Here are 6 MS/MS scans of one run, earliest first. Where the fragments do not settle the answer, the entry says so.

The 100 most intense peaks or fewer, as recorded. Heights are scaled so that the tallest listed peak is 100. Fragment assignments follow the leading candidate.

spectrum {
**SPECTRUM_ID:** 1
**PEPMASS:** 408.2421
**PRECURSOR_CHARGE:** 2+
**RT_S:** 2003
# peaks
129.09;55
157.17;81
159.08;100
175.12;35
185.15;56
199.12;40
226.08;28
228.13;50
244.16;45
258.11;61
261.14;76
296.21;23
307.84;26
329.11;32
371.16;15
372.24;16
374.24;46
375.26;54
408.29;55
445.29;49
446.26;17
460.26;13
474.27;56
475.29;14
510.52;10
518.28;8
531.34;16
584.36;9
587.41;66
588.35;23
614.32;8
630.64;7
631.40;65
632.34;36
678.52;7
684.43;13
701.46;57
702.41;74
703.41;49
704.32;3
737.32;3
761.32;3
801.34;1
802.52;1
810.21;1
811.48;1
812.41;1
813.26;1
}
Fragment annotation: 159.08: imm W; 157.17: a2; 261.14: y2; 702.41: y6; 631.40: y5; 185.15: b2; 129.09: y1-H2O; 445.29: y4; 374.24: y3; 632.34: y5 iso1; 446.26: y4 iso1; 371.16: b3; 684.43: y6-H2O; 614.32: y5-NH3
Best match: IAWALNK (0.90)
Chemical formula: C39H62N10O9; Calculated monoisotopic mass: 814.4701 Da; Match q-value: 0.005

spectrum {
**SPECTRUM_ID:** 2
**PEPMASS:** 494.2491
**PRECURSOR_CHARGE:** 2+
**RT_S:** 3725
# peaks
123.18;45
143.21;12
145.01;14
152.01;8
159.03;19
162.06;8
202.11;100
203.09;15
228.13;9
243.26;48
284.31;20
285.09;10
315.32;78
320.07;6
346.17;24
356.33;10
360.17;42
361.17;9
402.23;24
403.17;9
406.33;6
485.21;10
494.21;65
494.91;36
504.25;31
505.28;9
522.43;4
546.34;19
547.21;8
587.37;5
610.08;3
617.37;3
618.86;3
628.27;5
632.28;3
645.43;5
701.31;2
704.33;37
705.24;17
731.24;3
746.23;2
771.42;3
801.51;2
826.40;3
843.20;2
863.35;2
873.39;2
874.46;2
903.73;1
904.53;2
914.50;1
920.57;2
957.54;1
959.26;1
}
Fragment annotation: nothing assigned
Best match: no confident match

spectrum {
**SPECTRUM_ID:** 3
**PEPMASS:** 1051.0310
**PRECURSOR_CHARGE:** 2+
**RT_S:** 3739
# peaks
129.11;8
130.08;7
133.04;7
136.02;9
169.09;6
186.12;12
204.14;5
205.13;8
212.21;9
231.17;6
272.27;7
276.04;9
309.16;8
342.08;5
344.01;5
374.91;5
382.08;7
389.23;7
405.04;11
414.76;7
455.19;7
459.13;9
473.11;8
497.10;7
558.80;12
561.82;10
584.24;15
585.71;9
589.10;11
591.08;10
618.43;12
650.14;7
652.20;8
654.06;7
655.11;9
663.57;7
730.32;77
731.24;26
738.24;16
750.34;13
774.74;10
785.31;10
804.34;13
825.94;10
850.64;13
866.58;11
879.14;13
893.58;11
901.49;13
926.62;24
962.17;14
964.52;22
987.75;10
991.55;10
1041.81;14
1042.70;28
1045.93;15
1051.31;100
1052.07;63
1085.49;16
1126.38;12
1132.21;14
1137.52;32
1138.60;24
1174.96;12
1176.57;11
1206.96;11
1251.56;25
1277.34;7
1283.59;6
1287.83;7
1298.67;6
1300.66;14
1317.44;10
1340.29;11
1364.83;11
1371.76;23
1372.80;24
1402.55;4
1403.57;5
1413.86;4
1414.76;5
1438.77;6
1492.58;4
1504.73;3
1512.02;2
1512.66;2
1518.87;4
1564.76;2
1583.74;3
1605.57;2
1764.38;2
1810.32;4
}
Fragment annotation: 730.32: y6; 1137.52: y10; 731.24: y6 iso1; 1251.56: y11; 1372.80: b12 iso1; 1138.60: y10 iso1; 926.62: y8; 1371.76: b12; 964.52: b8; 850.64: b7; 186.12: b2; 1364.83: y12; 276.04: y2; 129.11: y1-H2O; 389.23: y3; 169.09: b2-NH3; 1512.02: y13
Best match: GKEFQFLNPNPVPEDLEK (0.99)
Chemical formula: C96H145N23O30; Calculated monoisotopic mass: 2100.0528 Da; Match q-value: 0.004

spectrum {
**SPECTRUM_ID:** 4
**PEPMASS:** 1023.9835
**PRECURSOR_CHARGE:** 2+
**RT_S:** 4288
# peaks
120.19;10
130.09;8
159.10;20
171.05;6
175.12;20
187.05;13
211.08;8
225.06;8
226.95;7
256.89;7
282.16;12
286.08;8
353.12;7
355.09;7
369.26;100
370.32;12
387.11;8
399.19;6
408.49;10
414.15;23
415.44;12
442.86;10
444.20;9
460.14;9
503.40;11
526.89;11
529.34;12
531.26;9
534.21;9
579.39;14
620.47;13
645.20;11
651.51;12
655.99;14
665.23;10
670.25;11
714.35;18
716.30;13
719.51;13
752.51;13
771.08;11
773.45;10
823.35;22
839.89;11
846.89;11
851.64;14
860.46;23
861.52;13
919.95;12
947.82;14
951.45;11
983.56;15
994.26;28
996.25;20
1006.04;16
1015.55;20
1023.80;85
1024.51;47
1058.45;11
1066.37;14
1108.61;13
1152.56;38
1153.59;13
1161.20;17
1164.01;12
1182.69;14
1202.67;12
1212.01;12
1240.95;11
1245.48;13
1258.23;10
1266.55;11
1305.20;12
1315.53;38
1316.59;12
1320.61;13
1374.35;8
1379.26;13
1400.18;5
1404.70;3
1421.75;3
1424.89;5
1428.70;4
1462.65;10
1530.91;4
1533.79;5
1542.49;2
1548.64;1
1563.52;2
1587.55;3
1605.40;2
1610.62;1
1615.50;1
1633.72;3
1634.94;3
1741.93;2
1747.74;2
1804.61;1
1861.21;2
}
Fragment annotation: 369.26: y3; 1152.56: y9; 1315.53: y10; 860.46: y7; 159.10: a2; 175.12: y1; 714.35: b7-H2O; 1153.59: y9 iso1; 187.05: b2; 861.52: y7 iso1; 1316.59: y10 iso1; 282.16: b3-H2O; 370.32: y3 iso1; 503.40: y8-H2O²⁺; 1462.65: y11; 120.19: imm F; 1421.75: a12
Best match: SVLGNNFYEYYVNDPPR (0.75); anything else (0.25)

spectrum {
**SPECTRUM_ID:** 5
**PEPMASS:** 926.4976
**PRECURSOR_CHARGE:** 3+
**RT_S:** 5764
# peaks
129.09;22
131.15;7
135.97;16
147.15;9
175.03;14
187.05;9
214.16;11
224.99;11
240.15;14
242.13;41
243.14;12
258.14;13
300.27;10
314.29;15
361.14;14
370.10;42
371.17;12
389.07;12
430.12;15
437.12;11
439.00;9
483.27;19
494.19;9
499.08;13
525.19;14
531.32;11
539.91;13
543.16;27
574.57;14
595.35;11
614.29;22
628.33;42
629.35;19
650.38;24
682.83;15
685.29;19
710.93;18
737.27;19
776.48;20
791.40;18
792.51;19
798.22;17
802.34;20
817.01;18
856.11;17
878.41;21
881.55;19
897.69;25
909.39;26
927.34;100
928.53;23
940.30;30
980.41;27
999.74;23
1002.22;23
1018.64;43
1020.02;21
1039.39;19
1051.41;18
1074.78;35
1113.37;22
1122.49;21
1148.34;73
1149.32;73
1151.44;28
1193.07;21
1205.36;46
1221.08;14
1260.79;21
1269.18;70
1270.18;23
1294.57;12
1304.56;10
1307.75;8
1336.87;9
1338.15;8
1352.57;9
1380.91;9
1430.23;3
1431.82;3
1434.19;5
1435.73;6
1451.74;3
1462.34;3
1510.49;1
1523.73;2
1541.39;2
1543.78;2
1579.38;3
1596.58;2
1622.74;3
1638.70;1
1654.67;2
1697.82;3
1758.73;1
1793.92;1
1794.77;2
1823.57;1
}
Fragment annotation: nothing assigned
Best match: unknown

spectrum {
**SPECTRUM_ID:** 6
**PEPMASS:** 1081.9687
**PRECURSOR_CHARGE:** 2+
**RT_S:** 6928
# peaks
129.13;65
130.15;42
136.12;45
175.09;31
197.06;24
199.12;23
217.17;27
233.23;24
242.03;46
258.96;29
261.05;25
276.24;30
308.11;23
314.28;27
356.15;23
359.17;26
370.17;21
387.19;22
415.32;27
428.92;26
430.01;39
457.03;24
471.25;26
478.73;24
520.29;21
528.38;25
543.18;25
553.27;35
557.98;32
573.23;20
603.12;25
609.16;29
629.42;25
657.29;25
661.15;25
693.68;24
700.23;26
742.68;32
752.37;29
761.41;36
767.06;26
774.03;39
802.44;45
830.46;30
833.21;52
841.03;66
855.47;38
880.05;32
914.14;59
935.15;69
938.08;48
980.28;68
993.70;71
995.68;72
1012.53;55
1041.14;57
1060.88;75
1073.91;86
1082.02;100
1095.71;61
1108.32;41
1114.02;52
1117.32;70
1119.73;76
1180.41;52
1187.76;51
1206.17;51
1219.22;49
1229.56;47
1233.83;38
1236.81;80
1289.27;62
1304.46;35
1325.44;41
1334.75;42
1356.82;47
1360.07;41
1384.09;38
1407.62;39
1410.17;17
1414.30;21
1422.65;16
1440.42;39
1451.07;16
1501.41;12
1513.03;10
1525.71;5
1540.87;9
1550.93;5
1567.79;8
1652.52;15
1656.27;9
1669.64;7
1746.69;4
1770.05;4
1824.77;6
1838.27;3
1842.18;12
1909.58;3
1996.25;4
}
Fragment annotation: nothing assigned
Best match: not identified

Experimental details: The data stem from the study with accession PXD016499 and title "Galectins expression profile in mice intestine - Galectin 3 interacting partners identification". Taxon: Mus musculus. Experimental condition: strain: C57BL/6; material: jejunum enterocytes. The peptides come from proteins digested with trypsin. The technique used to fragment the peptides was HCD. Fragment m/z values are accurate only to about 0.5.